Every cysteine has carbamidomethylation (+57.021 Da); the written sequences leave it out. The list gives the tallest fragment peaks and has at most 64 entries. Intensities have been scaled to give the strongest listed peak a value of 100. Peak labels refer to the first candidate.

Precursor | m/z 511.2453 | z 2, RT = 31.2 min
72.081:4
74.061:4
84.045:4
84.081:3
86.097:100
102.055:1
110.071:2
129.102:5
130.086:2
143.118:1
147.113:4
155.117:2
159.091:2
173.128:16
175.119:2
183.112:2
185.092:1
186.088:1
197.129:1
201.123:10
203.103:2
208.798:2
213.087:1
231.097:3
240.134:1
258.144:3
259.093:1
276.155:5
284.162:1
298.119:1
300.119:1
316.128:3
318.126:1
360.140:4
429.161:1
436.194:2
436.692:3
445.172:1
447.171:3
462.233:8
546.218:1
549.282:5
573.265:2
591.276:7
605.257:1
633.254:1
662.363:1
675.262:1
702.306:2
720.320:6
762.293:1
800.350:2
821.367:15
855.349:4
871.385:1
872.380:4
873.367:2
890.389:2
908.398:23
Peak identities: {"y(1)+": 147.11, "y(2)+": 276.16, "y(3)+": 462.23, "y(4)+": 591.28, "y(5)+": 720.32, "y(6)+": 821.37, "y(7)+": 908.40, "b(2)+": 201.12, "y(1)-H2O+": 129.10, "y(1)-NH3+": 130.09, "y(2)-H2O+": 258.14, "y(4)-H2O+": 573.27, "y(5)-H2O+": 702.31, "y(7)-H2O+": 890.39, "b(2)-H2O+": 183.11, "b(3)-H2O+": 284.16, "a(2)+": 173.13, "internal-TE-CO": 203.10, "internal-TE-H2O": 213.09, "internal-TE": 231.10, "internal-EE": 259.09, "internal-EW-H2O": 298.12, "internal-STE-H2O": 300.12, "internal-EW": 316.13, "internal-STE": 318.13, "internal-TEE": 360.14, "internal-EEW": 445.17, "internal-STEE": 447.17, "internal-TEEW": 546.22, "T immonium": 74.06, "E-H2O immonium": 84.05, "K-NH3 immonium": 84.08, "L/I immonium": 86.10, "E immonium": 102.06, "W immonium": 159.09}
Match: ISTEEWEK
Posterior probability: 99%
Alternative assignments: none found
Calculated monoisotopic mass: 1020.4764 Da; Bonds covered: 7 of 7; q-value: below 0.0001; Observed mass: 1020.476 Da; Order taken from the database: none

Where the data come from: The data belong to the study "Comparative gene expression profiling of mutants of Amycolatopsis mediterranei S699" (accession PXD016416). In terms of species, the sample is from Amycolatopsis mediterranei S699. Enzyme: trypsin. The peptides were measured on Q Exactive.